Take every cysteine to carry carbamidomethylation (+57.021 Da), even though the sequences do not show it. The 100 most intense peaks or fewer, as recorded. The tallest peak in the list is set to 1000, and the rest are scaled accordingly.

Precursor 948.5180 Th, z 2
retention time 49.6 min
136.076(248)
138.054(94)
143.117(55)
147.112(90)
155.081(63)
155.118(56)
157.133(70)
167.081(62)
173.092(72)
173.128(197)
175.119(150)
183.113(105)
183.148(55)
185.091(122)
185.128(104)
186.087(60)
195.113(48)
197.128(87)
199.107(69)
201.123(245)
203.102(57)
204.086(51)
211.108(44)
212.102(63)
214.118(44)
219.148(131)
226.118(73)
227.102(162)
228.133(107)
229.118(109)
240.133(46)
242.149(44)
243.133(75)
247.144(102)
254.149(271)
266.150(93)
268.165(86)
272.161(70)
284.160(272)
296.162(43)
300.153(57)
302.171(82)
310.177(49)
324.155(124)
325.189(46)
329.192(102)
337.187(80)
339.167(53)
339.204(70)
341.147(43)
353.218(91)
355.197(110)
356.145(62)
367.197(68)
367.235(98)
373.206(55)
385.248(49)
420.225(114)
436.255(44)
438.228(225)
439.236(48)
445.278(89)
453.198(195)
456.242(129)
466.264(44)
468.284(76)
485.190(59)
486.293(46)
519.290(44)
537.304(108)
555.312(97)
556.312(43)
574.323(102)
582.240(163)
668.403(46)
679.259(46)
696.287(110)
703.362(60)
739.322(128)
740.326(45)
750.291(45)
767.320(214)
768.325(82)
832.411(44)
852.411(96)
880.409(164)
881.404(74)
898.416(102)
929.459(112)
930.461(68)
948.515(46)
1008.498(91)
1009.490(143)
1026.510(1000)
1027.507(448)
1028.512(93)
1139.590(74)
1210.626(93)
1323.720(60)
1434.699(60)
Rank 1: ATVTTVIALPPEEENALK 99%
Mods: none
Chemical formula: C84H142N20O29
Monoisotopic mass: 1895.0252 Da
Backbone bonds with an ion: 13 of 17
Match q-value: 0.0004
Measured neutral mass: 1895.021 Da
Residues whose order the peaks leave open: A1-T2, T5-V6, N15-L17
Interpreted peaks: 1026.51 is y9; 1027.51 is y9 13C; 284.16 is internal-TVT-H2O; 254.15 is b3-H2O; 453.20 is internal-PPEE; 582.24 is internal-PPEEE; 1009.49 is y9-NH3; 456.24 is b5-H2O; 324.16 is internal-PPE; 929.46 is y8; 696.29 is internal-PPEEEN; 355.20 is b4-H2O; 574.32 is y5; 555.31 is b6-H2O; 1210.63 is y11; 1028.51 is y9 13C2; 1008.50 is y9-H2O; 147.11 is y1; 445.28 is y4; 302.17 is internal-TVT; 1139.59 is y10; 173.09 is b2; 272.16 is b3; 930.46 is y8 13C; 155.08 is b2-H2O; 356.15 is internal-PEE; 1323.72 is y12; 703.36 is y6; 485.19 is internal-PEEE; 373.21 is b4; 948.52 is parent^2; 668.40 is b7-H2O; 832.41 is y7; 556.31 is b6-H2O 13C

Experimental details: Digestion protease: trypsin. The technique used to fragment the peptides was HCD.